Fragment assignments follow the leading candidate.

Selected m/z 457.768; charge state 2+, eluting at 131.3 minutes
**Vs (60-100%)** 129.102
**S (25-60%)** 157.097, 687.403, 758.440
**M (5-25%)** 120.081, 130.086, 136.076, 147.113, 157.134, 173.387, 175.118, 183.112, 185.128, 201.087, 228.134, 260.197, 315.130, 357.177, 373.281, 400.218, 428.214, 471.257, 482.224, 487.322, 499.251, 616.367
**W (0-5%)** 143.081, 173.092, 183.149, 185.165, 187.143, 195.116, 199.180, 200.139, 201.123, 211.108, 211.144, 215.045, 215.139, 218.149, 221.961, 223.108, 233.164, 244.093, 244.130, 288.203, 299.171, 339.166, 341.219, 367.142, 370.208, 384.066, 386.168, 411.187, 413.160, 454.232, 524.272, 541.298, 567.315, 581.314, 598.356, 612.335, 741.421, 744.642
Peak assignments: 147.113 = y1 +K; 260.197 = y2 +L; 373.281 = y3 +L; 487.322 = y4 +N; 616.367 = y5 +E; 687.403 = y6 +A; 758.440 = y7 +A; 157.097 = b1 +(carb)-L; 228.134 = b2 +A; 299.171 = b3 +A; 428.214 = b4 +E; 130.086 = y1-NH3; 598.356 = y5-H2O; 741.421 = y7-NH3; 129.102 = a1; 200.139 = a2; 400.218 = a4; 143.081 = internal-AA; 173.092 = internal-AE-CO; 201.087 = internal-AE; 244.093 = internal-EN; 315.130 = internal-AEN; 339.166 = internal-ENL-H2O; 341.219 = internal-NLL; 357.177 = internal-ENL; 386.168 = internal-AAEN
Assignment: (carb)-LAAENLLK (prob. 0.75); else VQAENLLK (prob. 0.10)
Different peptides fit this precursor.
Observed mass: 913.521 Da

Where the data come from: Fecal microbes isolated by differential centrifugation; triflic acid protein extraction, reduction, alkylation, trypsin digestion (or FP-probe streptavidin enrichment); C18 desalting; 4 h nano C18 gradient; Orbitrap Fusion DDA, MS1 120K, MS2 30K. Sample conditions: organism: human gut microbiota; material: fecal microbes (stool). Proteins were proteolysed with trypsin. MS/MS on Orbitrap Fusion, fragmentation by HCD.